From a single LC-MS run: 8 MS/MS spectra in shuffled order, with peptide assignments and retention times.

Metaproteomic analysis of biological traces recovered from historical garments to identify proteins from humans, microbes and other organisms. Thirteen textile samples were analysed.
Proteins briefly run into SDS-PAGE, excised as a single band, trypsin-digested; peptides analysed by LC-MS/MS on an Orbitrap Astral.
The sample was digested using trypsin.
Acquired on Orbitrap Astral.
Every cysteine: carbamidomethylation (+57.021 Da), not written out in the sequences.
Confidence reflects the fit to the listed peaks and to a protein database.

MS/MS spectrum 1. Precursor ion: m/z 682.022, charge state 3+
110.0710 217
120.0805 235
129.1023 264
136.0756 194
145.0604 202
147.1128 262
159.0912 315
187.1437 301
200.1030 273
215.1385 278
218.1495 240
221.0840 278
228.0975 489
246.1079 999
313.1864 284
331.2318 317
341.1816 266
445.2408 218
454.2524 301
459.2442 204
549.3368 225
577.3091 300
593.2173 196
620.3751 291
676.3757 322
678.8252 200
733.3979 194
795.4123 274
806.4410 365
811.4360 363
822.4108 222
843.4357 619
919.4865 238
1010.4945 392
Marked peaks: 147.1128 y1 +K | 218.1495 y2 +A | 331.2318 y3 +I | 549.3368 y5 +FA | 620.3751 y6 +A | 806.4410 y8 +GE | 1010.4945 y10 +GM[+15.9949] | 843.4357 y16 2+ | 145.0604 b2 +SG | 246.1079 b3 +T | 822.4108 b8 | 129.1023 y1-H2O | 811.4360 y16-CH4SO 2+ | 228.0975 b3-H2O | 341.1816 b4-H2O | 459.2442 b9-H2O 2+ | 187.1437 internal TL-CO | 215.1385 internal TL | 577.3091 internal PTHQI | 676.3757 internal PTHQIV | 110.0710 H immonium | 120.0805 F immonium
Putative IDs:
1) SGTLPTHQIVGM[+15.9949]GEAFAIAK: very high, 99%
Retention time: 24.4 min

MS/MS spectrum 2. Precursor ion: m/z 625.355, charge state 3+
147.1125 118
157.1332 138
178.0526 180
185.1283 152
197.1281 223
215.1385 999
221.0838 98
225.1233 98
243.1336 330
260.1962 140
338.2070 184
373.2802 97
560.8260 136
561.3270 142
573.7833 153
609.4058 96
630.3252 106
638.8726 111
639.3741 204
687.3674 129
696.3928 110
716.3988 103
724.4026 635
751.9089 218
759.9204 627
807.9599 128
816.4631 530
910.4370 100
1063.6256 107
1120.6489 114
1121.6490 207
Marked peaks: 147.1125 y1 +K | 260.1962 y2 +L | 373.2802 y3 +L | 609.4058 y5 +HV | 1063.6256 y9 | 1120.6489 y10 +G | 560.8260 y10 2+ | 638.8726 y12 2+ +GV | 724.4026 y14 2+ +GN | 759.9204 y15 2+ +A | 816.4631 y16 2+ +I | 243.1336 b2 +EI | 225.1233 b2-H2O | 338.2070 b3-H2O | 215.1385 a2 | 157.1332 internal IA-CO | 185.1283 internal IA | 561.3270 y10 2+ iso1
Putative IDs:
1) EIIAGNGVGPNKDHVLLK: very high, 99%
Retention time: 20.1 min

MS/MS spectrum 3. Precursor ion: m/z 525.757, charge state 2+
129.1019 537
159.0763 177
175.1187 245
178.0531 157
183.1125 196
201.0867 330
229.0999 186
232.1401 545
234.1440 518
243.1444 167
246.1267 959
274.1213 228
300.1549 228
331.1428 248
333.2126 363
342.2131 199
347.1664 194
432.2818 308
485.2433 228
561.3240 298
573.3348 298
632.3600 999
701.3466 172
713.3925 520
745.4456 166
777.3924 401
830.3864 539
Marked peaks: 175.1187 y1 +R | 232.1401 y2 +G | 347.1664 y3 +D | 573.3348 y5 +LI | 777.3924 y7 +GM[+15.9949] | 274.1213 b2 +CL | 331.1428 b3 +G | 713.3925 y7-CH4SO | 246.1267 a2
Putative IDs:
1) CLGM[+15.9949]LIDGR: high, 85%
2) CLGM[+15.9949]LLDGR: very low, 15%
Apparently also in the isolation window: NKVTEEEIAEVVSK/3 at m/z 525.61, with 234.1440 y2 | 243.1444 b2 | 333.2126 y3 | 342.2131 b3 | 432.2818 y4 | 561.3240 y5 | 632.3600 y6 | 701.3466 b6 | 745.4456 y7 | 830.3864 b7
Retention time: 21.9 min

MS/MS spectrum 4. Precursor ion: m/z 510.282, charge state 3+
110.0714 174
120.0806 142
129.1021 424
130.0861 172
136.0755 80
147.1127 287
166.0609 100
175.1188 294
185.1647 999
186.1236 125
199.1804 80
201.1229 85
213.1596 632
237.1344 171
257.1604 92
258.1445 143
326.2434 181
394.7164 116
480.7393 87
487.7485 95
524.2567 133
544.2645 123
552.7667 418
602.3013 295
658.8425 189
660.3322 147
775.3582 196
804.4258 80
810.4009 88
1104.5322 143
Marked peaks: 175.1188 y1 +R | 660.3322 y6 | 775.3582 y7 +D | 480.7393 y9 2+ +GK | 524.2567 y10 2+ +S | 1104.5322 y11 +G | 552.7667 y11 2+ | 602.3013 y12 2+ +V | 658.8425 y13 2+ +L | 213.1596 b2 +VL | 326.2434 b3 +L | 185.1647 a2 | 186.1236 internal GK
Putative IDs:
1) VLLVGSGKDEALGDR: very high, 99%
Retention time: 20.6 min

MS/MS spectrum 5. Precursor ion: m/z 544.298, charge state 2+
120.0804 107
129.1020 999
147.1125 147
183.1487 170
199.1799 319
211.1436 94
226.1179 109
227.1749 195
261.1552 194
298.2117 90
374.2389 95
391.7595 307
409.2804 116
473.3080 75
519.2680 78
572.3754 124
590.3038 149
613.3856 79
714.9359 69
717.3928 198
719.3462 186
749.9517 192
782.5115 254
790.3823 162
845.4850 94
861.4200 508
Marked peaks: 519.2680 y4 | 590.3038 y5 +A | 719.3462 y6 +E | 790.3823 y7 +A | 861.4200 y8 +A | 227.1749 b2 +LL | 298.2117 b3 +A | 199.1799 a2
Putative IDs:
1) LLAAEAWSAR: very high, 99%
Apparently also in the isolation window: KAFEAGLKPIVVINK/3 at m/z 543.00, with 147.1125 y1 | 261.1552 y2 | 374.2389 y3 | 473.3080 y4 | 572.3754 y5 | 717.3928 b7 | 782.5115 y7 | 845.4850 b8
Retention time: 23.4 min

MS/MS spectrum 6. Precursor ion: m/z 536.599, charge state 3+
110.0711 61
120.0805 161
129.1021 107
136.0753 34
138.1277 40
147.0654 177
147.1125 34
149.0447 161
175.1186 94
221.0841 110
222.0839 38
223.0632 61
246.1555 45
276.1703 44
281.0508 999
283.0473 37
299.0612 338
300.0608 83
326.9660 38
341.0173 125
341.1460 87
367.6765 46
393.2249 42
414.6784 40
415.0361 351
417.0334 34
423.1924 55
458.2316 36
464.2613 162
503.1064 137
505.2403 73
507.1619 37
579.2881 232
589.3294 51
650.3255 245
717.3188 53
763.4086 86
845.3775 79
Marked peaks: 175.1186 y1 +R | 246.1555 y2 +A | 393.2249 y3 +F | 464.2613 y4 +A | 579.2881 y5 +D | 650.3255 y6 +A | 763.4086 y7 +L | 276.1703 b2 +FK | 505.2403 b4 +DN | 717.3188 b6 +PD | 845.3775 b7 +Q | 423.1924 b7 2+ | 414.6784 b7-NH3 2+ | 341.1460 internal PDQ | 120.0805 F immonium
Putative IDs:
1) FKDNPDQLADAFAR: very high, 99%
Retention time: 24.1 min

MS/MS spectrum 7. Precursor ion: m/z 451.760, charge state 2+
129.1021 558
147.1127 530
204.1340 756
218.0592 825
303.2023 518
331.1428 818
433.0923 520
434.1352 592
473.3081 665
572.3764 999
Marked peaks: 147.1127 y1 +K | 204.1340 y2 +G | 303.2023 y3 +V | 473.3081 y5 +GI | 572.3764 y6 +V | 218.0592 b2 +CG | 331.1428 b3 +I | 129.1021 y1-H2O
Putative IDs:
1) CGIVGIVGK: very high, 99%
Retention time: 21.7 min

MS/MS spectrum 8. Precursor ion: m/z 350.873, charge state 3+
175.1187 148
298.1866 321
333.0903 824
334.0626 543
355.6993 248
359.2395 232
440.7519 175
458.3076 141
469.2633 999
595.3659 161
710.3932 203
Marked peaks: 175.1187 y1 +R | 359.2395 y3 +LA | 458.3076 y4 +V | 595.3659 y5 +H | 298.1866 y5 2+ | 710.3932 y6 +D | 355.6993 y6 2+ | 440.7519 y8 2+ +GI | 469.2633 y9 2+ +G
Putative IDs:
1) IGGIDHVLAR: very high, 99%
Retention time: 20.0 min